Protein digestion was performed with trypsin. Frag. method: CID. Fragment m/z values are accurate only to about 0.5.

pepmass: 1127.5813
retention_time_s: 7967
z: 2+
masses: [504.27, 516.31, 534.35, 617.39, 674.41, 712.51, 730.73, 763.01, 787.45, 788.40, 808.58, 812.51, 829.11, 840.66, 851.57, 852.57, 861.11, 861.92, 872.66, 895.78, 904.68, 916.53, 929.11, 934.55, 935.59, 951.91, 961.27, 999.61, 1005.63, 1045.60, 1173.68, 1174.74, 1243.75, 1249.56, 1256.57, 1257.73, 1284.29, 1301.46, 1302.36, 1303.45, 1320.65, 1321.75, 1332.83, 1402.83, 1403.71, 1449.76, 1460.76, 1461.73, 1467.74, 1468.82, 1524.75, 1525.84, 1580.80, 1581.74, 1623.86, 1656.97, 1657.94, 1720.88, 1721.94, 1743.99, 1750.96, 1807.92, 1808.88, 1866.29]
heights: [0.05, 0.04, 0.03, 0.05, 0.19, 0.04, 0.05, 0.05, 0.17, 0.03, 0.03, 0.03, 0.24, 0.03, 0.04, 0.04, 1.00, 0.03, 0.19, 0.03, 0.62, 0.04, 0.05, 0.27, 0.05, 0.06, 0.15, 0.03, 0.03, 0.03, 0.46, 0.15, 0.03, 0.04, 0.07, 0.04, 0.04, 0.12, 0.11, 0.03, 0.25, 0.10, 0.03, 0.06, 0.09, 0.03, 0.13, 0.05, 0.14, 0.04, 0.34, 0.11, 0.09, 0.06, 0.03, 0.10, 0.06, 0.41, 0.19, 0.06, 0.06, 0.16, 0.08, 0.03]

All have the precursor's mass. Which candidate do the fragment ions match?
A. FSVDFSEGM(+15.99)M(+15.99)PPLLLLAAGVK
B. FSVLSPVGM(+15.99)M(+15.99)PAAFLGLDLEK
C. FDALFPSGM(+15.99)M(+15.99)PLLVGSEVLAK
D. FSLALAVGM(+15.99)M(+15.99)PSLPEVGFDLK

The answer is B. Looking at matched b and y ions, we get 2 for A, 24 for B, 3 for C and 3 for D.

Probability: 99%
Matched peaks: 504.27 y4; 617.39 y5 +L; 674.41 y6 +G; 1005.63 y9 +AFL; 1173.68 y11 +PA; 1524.75 y14 +GM(+15.99)M(+15.99); 763.01 y14²⁺; 1623.86 y15 +V; 812.51 y15²⁺; 1720.88 y16 +P; 861.11 y16²⁺; 1807.92 y17 +S; 904.68 y17²⁺; 961.27 y18²⁺ +L; 534.35 b5; 1249.56 b12; 1580.80 b15 +AFL; 1750.96 b17 +GL; 516.31 b5-H2O; 712.51 b7-H2O; 787.45 y7 or b8; 934.55 y8 or b9; 1320.65 b13 or y12; 1467.74 y13 or b14; 1174.74 y11+i; 1525.84 y14+i; 1581.74 b15+i; 1721.94 y16+i; 1808.88 y17+i